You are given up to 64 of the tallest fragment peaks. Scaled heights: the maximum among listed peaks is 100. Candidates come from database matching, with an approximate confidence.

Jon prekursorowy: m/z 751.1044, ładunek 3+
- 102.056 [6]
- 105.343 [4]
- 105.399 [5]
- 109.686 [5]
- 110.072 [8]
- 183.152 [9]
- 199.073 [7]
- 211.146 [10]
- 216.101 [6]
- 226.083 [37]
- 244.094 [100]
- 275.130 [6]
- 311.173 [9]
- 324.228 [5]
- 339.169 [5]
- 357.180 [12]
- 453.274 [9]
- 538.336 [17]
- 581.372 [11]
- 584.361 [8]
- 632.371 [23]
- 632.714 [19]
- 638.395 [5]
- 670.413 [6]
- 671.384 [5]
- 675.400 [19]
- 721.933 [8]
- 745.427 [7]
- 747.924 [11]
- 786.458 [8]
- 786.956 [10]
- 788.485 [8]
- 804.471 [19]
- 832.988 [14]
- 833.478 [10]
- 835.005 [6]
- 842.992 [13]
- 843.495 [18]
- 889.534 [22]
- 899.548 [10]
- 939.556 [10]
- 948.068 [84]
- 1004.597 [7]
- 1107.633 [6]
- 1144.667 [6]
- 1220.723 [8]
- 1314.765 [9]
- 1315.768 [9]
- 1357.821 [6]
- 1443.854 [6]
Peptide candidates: {"ENLPLLEKGIENLIHHIGIV": "99%"}
PTMs: none
Formula: C103H171N27O29
Theoretical neutral mass: 2250.2736 Da
Matched intensity: 71%
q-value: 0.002
Protein: Formate--tetrahydrofolate ligase (fhs, A0A1M6DXT7)
Ions assigned: 102.06 (a1), 110.07 (imm(H)), 183.15 (int. LP-CO), 211.15 (int. LP), 216.10 (a2), 226.08 (b2-H2O), 244.09 (b2), 275.13 (int. HH), 324.23 (int. LPL), 339.17 (b3-H2O), 357.18 (b3), 453.27 (int. PLLE), 538.34 (y5), 581.37 (int. PLLEK), 638.40 (int. PLLEKG), 675.40 (y6), 721.93 (y13^2), 745.43 (precursor-NH3^3), 786.46 (y14^2), 786.96 (y14^2 13C), 788.49 (y7), 842.99 (y15^2), 843.50 (y15^2 13C), 899.55 (y16^2), 939.56 (y17-NH3^2), 948.07 (y17^2), 1004.60 (y18^2), 1107.63 (b10), 1144.67 (y10), 1314.77 (y12), 1315.77 (y12 13C)

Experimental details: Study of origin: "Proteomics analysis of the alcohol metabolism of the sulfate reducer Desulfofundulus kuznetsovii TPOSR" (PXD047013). The sample originates from Desulfofundulus sp. TPOSR. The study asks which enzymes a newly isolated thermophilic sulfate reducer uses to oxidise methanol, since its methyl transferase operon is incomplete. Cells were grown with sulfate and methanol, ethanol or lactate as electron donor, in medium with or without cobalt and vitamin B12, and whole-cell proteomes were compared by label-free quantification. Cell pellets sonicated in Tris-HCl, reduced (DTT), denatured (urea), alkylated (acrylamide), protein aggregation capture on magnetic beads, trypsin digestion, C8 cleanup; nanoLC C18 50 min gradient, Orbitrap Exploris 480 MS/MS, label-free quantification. Proteolytic enzyme: trypsin. MS instrument: Orbitrap Exploris 480 | fragmentation: HCD.